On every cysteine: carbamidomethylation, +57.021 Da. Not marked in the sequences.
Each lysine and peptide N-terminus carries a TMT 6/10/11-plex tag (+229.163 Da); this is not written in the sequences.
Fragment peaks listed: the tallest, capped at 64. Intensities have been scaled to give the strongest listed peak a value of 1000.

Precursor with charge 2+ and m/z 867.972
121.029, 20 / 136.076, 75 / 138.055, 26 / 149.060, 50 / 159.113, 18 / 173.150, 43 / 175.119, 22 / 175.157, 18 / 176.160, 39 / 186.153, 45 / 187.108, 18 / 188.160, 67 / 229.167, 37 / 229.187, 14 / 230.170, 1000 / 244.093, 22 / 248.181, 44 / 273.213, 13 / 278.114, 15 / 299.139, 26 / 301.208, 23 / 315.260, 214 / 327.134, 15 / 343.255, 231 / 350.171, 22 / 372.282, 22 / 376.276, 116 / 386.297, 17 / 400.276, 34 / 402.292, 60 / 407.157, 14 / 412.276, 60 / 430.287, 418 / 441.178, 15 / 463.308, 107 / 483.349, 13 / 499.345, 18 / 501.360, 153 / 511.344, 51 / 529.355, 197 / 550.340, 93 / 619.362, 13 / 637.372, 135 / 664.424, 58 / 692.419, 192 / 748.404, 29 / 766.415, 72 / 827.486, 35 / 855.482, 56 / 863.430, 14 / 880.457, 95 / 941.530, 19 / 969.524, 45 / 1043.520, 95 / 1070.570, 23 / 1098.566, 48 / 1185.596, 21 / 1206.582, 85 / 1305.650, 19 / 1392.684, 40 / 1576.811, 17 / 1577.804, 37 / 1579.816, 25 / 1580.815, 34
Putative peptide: ISVYYNESSSK
Confidence: confident
Backbone bonds with an ion: 10 of 10; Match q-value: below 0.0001; Source protein: Tubulin beta-6 chain (Tubb6, Q922F4); Residues: 47-57; Residues the ladder does not order: none
Identified fragments:
| m/z | ion |
|---|---|
| 230.170 | intact tag |
| 430.287 | b2 |
| 343.255 | b1 |
| 315.260 | a1 |
| 529.355 | b3 |
| 692.419 | b4 |
| 501.360 | a3 |
| 637.372 | y4 |
| 376.276 | y1 |
| 463.308 | y2 |
| 880.457 | y6 |
| 1043.520 | y7 |
| 550.340 | y3 |
| 1206.582 | y8 |
| 136.076 | imm Y |
| 766.415 | y5 |
| 412.276 | b2-H2O |
| 402.292 | a2 |
| 664.424 | a4 |
| 855.482 | b5 |
| 511.344 | b3-H2O |
| 1098.566 | b7 |
| 969.524 | b6 |
| 1392.684 | y10 |
| 827.486 | a5 |
| 748.404 | y5-H2O |
| 299.139 | internal YY-CO |
| 1070.570 | a7 |
| 350.171 | internal SVY |
| 244.093 | internal NE |
| 1185.596 | b8 |
| 941.530 | a6 |
| 1305.650 | y9 |
| 159.113 | internal SV-CO |
| 187.108 | internal SV |
| 327.134 | internal YY |
| 441.178 | internal YYN |
| 278.114 | internal YN |
| 407.157 | internal YNE |
| 863.430 | y6-NH3 |
| 619.362 | y4-H2O |

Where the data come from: The analysed material came from Mus musculus. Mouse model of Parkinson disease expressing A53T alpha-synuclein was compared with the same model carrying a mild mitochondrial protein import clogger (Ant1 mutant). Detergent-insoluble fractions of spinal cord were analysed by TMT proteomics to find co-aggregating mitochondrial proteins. Experimental condition: material: spinal cord, Triton X-100 insoluble fraction; extract: 0.5% Triton X-100 insoluble fraction. Enzymatic digestion was performed using trypsin. The mass spectrometer used for acquisition was Orbitrap Fusion Lumos.